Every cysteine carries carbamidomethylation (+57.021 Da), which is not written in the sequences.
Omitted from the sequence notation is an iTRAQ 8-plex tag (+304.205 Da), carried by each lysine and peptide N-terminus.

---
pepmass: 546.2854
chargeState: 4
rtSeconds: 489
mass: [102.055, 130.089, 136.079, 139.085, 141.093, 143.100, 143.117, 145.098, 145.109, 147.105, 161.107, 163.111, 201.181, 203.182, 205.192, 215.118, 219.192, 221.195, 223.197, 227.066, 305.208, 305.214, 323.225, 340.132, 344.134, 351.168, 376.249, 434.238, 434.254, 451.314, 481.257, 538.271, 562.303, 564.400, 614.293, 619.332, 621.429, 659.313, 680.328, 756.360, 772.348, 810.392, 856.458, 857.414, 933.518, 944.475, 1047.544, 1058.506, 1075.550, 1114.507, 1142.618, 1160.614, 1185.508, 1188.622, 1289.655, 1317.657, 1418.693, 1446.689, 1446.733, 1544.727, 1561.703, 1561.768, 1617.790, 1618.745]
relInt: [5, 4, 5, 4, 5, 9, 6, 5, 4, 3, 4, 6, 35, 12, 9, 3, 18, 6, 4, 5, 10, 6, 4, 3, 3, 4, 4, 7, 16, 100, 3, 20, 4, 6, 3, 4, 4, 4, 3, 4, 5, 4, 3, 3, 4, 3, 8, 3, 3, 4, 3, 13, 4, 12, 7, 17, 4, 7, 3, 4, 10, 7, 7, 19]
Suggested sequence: EQGGRENLEEN[Deamidated]GIK, probability 55%; EQGGRENLEENGIK selected as M+1, probability 40%
The 1 Da shift has two readings: isotope or deamidation.
Measured neutral mass: 2181.112 Da
Peaks accounted for under the best match: y1 (451.314), b7^2 (538.271), b12 (1618.745), b9 (1317.657), b1 (434.254), a8 (1160.614), b8 (1188.622), a7 (1047.544), a9 (1289.655), b11 (1561.768), whole tag (305.214), y2 (564.400), immonium E (102.055), b11-H2O^2 (772.348), b9^2 (659.313), b2 (562.303), b3 (619.332), y3 (621.429), b11-NH3 (1544.727), a10 (1418.693), b6-NH3 (944.475), b7-NH3 (1058.506), b7 (1075.550), b13-H2O^2 (857.414), b6^2 (481.257), b10 (1446.733)

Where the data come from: Species sampled: Arachis hypogaea. The sample: run type: fraction series; material: shell; extract: high-pH reversed-phase peptide fraction; itraq channels: mixed treatment conditions. Proteolysis: trypsin. The mass spectrometer used for acquisition was TripleTOF 5600.